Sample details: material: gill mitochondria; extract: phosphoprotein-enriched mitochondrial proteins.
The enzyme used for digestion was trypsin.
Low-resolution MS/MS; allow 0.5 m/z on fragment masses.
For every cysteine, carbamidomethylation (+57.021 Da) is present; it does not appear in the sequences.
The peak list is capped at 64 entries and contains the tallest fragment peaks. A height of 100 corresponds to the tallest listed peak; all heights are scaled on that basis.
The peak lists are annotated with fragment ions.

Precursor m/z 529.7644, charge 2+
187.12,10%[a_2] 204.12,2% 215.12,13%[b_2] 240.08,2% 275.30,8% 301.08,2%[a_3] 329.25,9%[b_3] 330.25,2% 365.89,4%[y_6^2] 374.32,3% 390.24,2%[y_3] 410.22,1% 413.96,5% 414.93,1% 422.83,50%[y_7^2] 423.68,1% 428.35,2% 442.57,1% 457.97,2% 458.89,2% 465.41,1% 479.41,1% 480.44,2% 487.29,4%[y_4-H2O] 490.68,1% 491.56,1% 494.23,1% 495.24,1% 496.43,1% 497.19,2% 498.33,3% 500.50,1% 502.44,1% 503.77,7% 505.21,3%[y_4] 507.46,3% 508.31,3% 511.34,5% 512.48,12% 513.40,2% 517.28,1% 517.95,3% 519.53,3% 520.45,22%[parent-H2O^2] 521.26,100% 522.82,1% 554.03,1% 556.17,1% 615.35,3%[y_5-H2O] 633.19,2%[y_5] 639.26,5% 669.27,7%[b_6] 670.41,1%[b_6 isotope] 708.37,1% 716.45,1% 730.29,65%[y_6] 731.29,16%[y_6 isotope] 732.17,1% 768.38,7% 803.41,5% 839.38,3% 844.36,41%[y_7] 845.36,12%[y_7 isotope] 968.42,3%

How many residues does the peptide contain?
Length: 9 residues.

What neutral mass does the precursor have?
It comes to 1057.514 Da, via (m/z − 1.00728) × 2.

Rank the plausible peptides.
  TLNPQDTNR, probability 99%

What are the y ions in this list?
y3, y4, y5, y6 and y7.